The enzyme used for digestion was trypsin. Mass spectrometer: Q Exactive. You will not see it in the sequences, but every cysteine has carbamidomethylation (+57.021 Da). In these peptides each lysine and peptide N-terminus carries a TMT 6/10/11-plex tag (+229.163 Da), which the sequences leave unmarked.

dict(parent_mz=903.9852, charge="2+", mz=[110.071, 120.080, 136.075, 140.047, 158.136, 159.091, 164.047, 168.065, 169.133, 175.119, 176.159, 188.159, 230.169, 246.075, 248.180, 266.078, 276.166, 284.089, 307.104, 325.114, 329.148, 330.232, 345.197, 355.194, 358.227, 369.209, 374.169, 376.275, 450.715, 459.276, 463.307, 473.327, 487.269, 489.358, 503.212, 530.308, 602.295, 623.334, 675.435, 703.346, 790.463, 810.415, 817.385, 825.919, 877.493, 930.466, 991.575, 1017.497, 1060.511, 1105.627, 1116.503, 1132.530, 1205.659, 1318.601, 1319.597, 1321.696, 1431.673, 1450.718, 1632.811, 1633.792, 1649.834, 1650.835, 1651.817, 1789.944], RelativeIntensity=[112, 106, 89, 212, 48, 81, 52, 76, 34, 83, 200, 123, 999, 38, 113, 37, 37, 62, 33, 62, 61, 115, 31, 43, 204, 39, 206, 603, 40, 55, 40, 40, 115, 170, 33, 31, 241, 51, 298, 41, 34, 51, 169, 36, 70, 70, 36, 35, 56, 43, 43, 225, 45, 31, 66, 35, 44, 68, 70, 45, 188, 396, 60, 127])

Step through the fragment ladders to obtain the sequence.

A neutral mass of 1805.956 Da follows from the precursor at m/z 903.9852 with charge 2+.

y ladder, starting at 19.018 for water plus a proton, read from the C-terminus:
y1 376.275: +357.257 = K(+229.16)
y2 489.358: +113.083 = L/I
y3 675.435: +186.077 = W
y4 790.463: +115.028 = D
y5 877.493: +87.030 = S
y? 1205.659: +328.166 = unidentified residues
Remainder from the last y ion to MH+: 601.30 = perhaps W + W, after taking off the terminal +229.16

b series from the N-terminal end, starting value H+ (1.007):
b1 358.227: +357.220 = Q with the terminal +229.16
b2 487.269: +129.042 = E
b3 602.295: +115.026 = D
b4 703.346: +101.051 = T
b5 817.385: +114.039 = N
b6 930.466: +113.081 = L/I
b7 1017.497: +87.031 = S
b8 1132.530: +115.033 = D
b9 1318.601: +186.071 = W
How far from the last b ion to MH+ minus water? 470.35 = possibly K(+229.16) + L/I (order not shown)

The sequence assigned to this spectrum is QEDTNISDWLK, and its computed mass is 1805.957 Da. The ladders do not distinguish L from I.

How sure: 99%
Interpreted peaks: 376.275 is y1+, 489.358 is y2+, 675.435 is y3+, 790.463 is y4+, 877.493 is y5+, 1205.659 is y8+, 358.227 is b1+, 487.269 is b2+, 602.295 is b3+, 703.346 is b4+, 817.385 is b5+, 930.466 is b6+, 1017.497 is b7+, 1132.530 is b8+, 1318.601 is b9+, 330.232 is a1+, 459.276 is a2+, 159.091 is Imm-W, 230.169 is tag ion